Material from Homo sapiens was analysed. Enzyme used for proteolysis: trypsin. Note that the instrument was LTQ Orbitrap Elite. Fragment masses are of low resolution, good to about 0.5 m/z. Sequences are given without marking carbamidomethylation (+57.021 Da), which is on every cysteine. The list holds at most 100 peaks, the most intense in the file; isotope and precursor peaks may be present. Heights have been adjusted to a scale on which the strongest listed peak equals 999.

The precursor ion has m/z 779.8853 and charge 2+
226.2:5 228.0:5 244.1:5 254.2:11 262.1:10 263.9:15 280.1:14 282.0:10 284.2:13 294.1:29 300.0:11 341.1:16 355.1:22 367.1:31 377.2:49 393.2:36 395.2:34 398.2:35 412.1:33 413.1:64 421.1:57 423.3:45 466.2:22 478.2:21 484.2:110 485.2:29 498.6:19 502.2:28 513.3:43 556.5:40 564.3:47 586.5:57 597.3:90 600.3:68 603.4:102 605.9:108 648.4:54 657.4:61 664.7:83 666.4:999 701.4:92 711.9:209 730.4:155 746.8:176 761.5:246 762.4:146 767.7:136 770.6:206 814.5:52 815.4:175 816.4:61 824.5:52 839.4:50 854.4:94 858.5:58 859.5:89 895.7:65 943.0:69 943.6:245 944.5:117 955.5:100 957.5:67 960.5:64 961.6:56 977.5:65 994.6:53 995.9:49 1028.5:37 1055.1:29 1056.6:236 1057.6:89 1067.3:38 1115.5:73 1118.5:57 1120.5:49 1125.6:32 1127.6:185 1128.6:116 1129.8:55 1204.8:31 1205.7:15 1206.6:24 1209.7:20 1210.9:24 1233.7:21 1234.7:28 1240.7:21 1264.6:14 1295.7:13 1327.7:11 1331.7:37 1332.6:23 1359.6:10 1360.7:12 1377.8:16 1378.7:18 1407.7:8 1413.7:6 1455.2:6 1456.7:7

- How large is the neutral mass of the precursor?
  1557.756 Da, obtained as 2 × (m/z − 1.00728).

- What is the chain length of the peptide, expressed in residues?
  A total of 13 residues.

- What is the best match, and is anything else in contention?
  LNPQEYLTSTACR(+6)
Confidence in the match: 99%

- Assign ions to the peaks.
  y3-NH3 at 395.2; y3 at 412.1; y4 at 513.3; b5-H2O at 564.3; y5 at 600.3; y11++ at 666.4; y6 at 701.4; y7 at 814.5; b7 at 858.5; y8-NH3 at 960.5; y8 at 977.5; b9-H2O at 1028.5; y10 at 1234.7; y11 at 1331.7; y11 M+1 at 1332.6